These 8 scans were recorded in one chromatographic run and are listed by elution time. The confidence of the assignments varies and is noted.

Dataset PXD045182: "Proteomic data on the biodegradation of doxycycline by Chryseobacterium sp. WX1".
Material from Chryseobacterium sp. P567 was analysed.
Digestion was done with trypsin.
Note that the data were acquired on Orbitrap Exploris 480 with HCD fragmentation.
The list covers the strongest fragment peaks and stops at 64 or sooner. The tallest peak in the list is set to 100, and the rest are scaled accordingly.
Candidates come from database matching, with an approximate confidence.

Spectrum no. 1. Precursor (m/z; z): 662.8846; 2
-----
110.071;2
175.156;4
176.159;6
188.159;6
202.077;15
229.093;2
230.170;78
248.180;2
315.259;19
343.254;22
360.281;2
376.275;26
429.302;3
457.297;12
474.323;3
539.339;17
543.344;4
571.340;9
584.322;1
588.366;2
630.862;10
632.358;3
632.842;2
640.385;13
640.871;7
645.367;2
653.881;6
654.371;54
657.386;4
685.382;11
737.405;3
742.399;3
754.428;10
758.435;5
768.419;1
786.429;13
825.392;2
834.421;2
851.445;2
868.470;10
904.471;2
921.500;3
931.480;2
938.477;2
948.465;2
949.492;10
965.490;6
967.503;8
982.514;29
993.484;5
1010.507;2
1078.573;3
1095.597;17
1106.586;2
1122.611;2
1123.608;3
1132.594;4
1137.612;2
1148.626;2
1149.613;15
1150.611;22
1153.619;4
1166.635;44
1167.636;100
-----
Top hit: [TMT6plex]-LNNNTYK[TMT6plex], probable, 95%
Modifications: a TMT 6/10/11-plex tag on the N-terminus and a TMT 6/10/11-plex tag on K7
What each peak is: 229.093 is int(NN), 230.170 is intact tag, 315.259 is a(1), 343.254 is b(1), 376.275 is y(1), 429.302 is a(2), 457.297 is b(2), 539.339 is y(2), 543.344 is a(3), 571.340 is b(3), 640.385 is y(3), 653.881 is prec-18^2, 654.371 is prec-17^2, 657.386 is a(4), 685.382 is b(4), 737.405 is y(4)-17, 754.428 is y(4), 758.435 is a(5), 768.419 is b(5)-18, 786.429 is b(5), 851.445 is y(5)-17, 868.470 is y(5), 921.500 is a(6), 931.480 is b(6)-18, 949.492 is b(6), 965.490 is y(6)-17, 982.514 is y(6)

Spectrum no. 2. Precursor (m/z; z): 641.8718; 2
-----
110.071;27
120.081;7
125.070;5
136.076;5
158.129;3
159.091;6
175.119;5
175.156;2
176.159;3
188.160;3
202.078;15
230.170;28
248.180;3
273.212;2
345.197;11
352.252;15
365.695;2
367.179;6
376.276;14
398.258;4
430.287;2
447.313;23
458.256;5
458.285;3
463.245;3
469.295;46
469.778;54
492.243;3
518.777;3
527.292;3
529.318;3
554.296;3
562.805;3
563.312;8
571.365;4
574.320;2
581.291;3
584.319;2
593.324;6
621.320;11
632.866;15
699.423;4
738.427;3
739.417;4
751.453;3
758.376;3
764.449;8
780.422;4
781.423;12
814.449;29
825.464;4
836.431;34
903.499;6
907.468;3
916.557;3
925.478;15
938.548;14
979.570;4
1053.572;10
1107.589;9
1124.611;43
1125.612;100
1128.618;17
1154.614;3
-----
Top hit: none found

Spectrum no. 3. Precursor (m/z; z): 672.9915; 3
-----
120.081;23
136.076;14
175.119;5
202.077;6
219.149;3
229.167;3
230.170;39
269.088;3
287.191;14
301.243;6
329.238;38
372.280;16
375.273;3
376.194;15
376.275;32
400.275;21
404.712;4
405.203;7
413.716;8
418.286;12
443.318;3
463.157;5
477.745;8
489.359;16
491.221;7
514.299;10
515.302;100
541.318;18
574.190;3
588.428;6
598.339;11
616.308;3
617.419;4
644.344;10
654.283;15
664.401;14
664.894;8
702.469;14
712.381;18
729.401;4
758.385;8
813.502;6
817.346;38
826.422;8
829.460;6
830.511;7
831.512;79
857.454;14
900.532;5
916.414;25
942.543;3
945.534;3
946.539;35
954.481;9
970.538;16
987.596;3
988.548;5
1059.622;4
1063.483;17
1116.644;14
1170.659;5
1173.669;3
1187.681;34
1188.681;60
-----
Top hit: [TMT6plex]-VPDGNNQFVYYDNSR, confident, 99%
Modifications: a TMT 6/10/11-plex tag on the N-terminus
What each peak is: 120.081 is Imm-F, 136.076 is Imm-Y, 175.119 is y(1), 230.170 is intact tag, 301.243 is a(1), 329.238 is b(1), 376.194 is y(3), 491.221 is y(4), 541.318 is b(3), 598.339 is b(4), 654.283 is y(5), 712.381 is b(5), 817.346 is y(6), 826.422 is b(6), 916.414 is y(7), 954.481 is b(7), 1063.483 is y(8)

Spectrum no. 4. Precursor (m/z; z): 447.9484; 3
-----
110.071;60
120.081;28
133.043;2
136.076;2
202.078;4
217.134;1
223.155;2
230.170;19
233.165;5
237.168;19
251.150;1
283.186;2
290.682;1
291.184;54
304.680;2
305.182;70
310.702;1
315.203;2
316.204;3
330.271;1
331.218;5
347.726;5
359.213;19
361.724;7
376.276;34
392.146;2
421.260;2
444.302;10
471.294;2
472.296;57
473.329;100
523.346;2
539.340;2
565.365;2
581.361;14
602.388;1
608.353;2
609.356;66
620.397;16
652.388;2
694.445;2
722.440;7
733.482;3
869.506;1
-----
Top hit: [TMT6plex]-ELHLFPK[TMT6plex], probable, 90%
Modifications: a TMT 6/10/11-plex tag on the N-terminus and a TMT 6/10/11-plex tag on K7
What each peak is: 110.071 is Imm-H, 120.081 is Imm-F, 223.155 is int(LH-28), 230.170 is intact tag, 237.168 is y(2)^2, 251.150 is int(LH), 305.182 is b(3)^2, 310.702 is y(3)^2, 331.218 is a(1), 359.213 is b(1), 361.724 is b(4)^2, 376.276 is y(1), 444.302 is a(2), 472.296 is b(2), 473.329 is y(2), 581.361 is a(3), 602.388 is y(3)-18, 609.356 is b(3), 620.397 is y(3), 694.445 is a(4), 722.440 is b(4), 733.482 is y(4), 869.506 is b(5)

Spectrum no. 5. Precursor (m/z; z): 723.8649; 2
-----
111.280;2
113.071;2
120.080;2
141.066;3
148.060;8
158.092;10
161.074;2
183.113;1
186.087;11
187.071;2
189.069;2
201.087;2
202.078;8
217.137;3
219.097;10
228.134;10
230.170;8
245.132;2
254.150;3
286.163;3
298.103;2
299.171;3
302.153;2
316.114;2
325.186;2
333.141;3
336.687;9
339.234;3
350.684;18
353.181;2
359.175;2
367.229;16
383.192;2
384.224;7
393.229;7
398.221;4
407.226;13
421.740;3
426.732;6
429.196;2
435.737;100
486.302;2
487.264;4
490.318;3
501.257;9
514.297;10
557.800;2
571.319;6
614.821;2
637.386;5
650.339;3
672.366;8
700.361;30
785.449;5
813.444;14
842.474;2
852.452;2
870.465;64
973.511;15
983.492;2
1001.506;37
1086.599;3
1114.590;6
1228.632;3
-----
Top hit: [TMT6plex]-HFGELGMLNAE, confident, 99%
Modifications: a TMT 6/10/11-plex tag on the N-terminus
From protein: Peptide methionine sulfoxide reductase MsrA (msrA, A0A411DSG7)
What each peak is: 120.080 is Imm-F, 148.060 is y(1), 158.092 is int(NA-28), 161.074 is int(GM-28), 186.087 is int(NA), 187.071 is int(GE), 189.069 is int(GM), 201.087 is y(2)-18, 217.137 is int(ML-28), 219.097 is y(2), 228.134 is int(LN), 230.170 is intact tag, 245.132 is int(ML), 299.171 is int(LNA), 302.153 is int(LGM), 316.114 is y(3)-17, 333.141 is y(3), 339.234 is a(1), 359.175 is int(MLN), 367.229 is b(1), 398.221 is b(5)-18^2, 407.226 is b(5)^2, 426.732 is b(6)-18^2, 429.196 is y(4)-17, 435.737 is b(6)^2, 486.302 is a(2), 501.257 is b(7)^2, 514.297 is b(2), 557.800 is b(8)^2, 571.319 is b(3), 614.821 is b(9)^2, 650.339 is b(10)^2, 672.366 is a(4), 700.361 is b(4), 785.449 is a(5), 813.444 is b(5), 842.474 is a(6), 852.452 is b(6)-18, 870.465 is b(6), 973.511 is a(7), 983.492 is b(7)-18, 1001.506 is b(7), 1086.599 is a(8), 1114.590 is b(8), 1228.632 is b(9)

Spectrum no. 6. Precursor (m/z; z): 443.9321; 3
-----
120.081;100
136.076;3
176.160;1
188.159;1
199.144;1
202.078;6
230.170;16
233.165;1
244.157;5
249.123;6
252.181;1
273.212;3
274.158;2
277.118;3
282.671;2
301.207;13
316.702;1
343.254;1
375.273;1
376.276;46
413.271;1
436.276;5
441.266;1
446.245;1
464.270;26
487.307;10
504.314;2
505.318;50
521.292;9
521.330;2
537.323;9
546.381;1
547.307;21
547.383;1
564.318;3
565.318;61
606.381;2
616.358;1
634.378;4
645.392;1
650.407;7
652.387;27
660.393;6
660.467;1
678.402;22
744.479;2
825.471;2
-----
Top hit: [TMT6plex]-AYTLFEK[TMT6plex], probable, 90%
Modifications: a TMT 6/10/11-plex tag on the N-terminus and a TMT 6/10/11-plex tag on K7
What each peak is: 120.081 is Imm-F, 136.076 is Imm-Y, 230.170 is intact tag, 244.157 is y(2)-18^2, 249.123 is int(FE-28), 273.212 is a(1), 277.118 is int(FE), 301.207 is b(1), 376.276 is y(1), 436.276 is a(2), 464.270 is b(2), 487.307 is y(2)-18, 505.318 is y(2), 537.323 is a(3), 547.307 is b(3)-18, 565.318 is b(3), 634.378 is y(3)-18, 650.407 is a(4), 652.387 is y(3), 660.393 is b(4)-18, 678.402 is b(4), 825.471 is b(5)

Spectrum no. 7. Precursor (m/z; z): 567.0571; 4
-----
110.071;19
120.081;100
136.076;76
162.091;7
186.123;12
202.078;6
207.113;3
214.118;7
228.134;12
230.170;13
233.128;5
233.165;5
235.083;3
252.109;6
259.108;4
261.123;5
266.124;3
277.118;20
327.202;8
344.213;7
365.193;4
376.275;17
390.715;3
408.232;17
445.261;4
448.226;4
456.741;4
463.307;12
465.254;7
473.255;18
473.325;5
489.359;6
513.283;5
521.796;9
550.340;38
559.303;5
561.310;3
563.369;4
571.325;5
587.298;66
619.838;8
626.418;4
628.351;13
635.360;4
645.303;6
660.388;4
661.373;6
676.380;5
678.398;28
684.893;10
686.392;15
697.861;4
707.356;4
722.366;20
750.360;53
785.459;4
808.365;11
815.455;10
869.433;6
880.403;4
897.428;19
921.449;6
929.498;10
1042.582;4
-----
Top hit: [TMT6plex]-NENYFLNVLNHQSSK[TMT6plex], confident, 99%
Modifications: a TMT 6/10/11-plex tag on the N-terminus and a TMT 6/10/11-plex tag on K15
From protein: S9 family peptidase (EU348_10170, A0A411DME2)
What each peak is: 110.071 is Imm-H, 120.081 is Imm-F, 136.076 is Imm-Y, 186.123 is int(NV-28), 214.118 is int(NV), 228.134 is int(LN), 230.170 is intact tag, 252.109 is int(NH), 266.124 is int(HQ), 327.202 is int(LNV), 344.213 is b(1), 365.193 is int(LNH), 376.275 is y(1), 408.232 is y(5)^2, 445.261 is a(2), 456.741 is y(6)-17^2, 463.307 is y(2), 465.254 is y(6)^2, 473.255 is b(2), 513.283 is y(7)-17^2, 521.796 is y(7)^2, 550.340 is y(3), 559.303 is a(3), 571.325 is y(8)^2, 587.298 is b(3), 619.838 is y(9)-17^2, 628.351 is y(9)^2, 660.388 is y(4)-18, 661.373 is y(4)-17, 676.380 is y(10)-17^2, 678.398 is y(4), 684.893 is y(10)^2, 722.366 is a(4), 750.360 is b(4), 815.455 is y(5), 869.433 is a(5), 880.403 is b(5)-17, 897.428 is b(5), 929.498 is y(6), 1042.582 is y(7)

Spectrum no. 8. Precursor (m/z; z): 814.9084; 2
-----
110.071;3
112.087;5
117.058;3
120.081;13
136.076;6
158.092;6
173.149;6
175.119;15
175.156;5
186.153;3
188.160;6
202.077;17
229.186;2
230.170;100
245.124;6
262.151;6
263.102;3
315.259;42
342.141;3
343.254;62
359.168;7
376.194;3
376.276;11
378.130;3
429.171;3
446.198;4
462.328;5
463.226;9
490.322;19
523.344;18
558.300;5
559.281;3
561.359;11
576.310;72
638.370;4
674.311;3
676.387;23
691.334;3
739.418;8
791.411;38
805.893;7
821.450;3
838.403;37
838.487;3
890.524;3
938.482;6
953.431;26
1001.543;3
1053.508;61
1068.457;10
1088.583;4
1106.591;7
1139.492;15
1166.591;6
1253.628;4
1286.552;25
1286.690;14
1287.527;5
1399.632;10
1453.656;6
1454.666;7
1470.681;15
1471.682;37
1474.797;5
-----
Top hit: [TMT6plex]-LFADDFDISNSR, confident, 99%
Modifications: a TMT 6/10/11-plex tag on the N-terminus
What each peak is: 112.087 is Imm-R-17, 120.081 is Imm-F, 158.092 is y(1)-17, 175.119 is y(1), 230.170 is intact tag, 245.124 is y(2)-17, 262.151 is y(2), 263.102 is int(DF), 315.259 is a(1), 343.254 is b(1), 359.168 is y(3)-17, 376.194 is y(3), 378.130 is int(DDF), 446.198 is y(4)-17, 462.328 is a(2), 463.226 is y(4), 490.322 is b(2), 558.300 is y(5)-18, 559.281 is y(5)-17, 561.359 is b(3), 576.310 is y(5), 674.311 is y(6)-17, 676.387 is b(4), 691.334 is y(6), 791.411 is b(5), 838.403 is y(7), 938.482 is b(6), 953.431 is y(8), 1053.508 is b(7), 1068.457 is y(9), 1139.492 is y(10), 1166.591 is b(8), 1253.628 is b(9), 1286.552 is y(11)